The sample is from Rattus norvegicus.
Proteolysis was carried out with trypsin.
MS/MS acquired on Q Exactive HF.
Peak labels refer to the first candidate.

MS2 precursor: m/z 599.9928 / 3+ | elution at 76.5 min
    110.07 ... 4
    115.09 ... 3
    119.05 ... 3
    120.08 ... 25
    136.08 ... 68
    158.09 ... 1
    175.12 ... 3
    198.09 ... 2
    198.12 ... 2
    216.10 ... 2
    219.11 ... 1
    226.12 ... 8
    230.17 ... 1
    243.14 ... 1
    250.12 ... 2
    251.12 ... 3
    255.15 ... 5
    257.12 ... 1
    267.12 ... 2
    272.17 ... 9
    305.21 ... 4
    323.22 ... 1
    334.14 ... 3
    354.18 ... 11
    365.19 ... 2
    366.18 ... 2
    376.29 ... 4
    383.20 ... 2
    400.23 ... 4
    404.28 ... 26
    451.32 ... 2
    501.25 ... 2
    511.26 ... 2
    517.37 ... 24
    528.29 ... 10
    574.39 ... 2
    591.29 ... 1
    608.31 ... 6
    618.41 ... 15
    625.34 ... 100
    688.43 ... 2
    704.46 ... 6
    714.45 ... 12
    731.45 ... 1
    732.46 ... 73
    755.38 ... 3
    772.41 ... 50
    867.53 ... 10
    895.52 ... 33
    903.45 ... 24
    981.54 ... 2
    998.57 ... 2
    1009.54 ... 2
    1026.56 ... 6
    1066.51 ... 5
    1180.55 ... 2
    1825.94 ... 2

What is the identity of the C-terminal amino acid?
Arginine [R].

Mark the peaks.
y1 +R = 175.12, y2 +P = 272.17, y3 +Q = 400.23, y4 +Q = 528.29, y5 +P = 625.34, y6 +F = 772.41, y7 +M = 903.45, y8 +Y = 1066.51, y9 +N = 1180.55, b1 +[+304.2071]-V = 404.28, b2 +L = 517.37, b3 +T = 618.41, b4 +N = 732.46, b5 +Y = 895.52, b6 +M = 1026.56, y1-NH3 = 158.09, y2-NH3 = 255.15, y3-NH3 = 383.20, y4-NH3 = 511.26, y5-NH3 = 608.31, y6-NH3 = 755.38, b4-H2O = 714.45, b6-NH3 = 1009.54, a1 = 376.29, a4 = 704.46, a5 = 867.53, a6 = 998.57, internal-TN-H2O = 198.09, internal-PQ-CO = 198.12, internal-TN = 216.10, internal-PQ = 226.12, internal-QQ = 257.12, internal-PQQ = 354.18, internal-FPQQ = 501.25, F immonium = 120.08, Y immonium = 136.08, cleaved tag = 305.21

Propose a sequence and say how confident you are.
[+304.2071]-VLTNYMFPQQPR (0.99)

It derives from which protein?
Leucine-rich repeat-containing protein 7 (Lrrc7, P70587), residues 421 to 432; it is shared, with other genes numbering 16.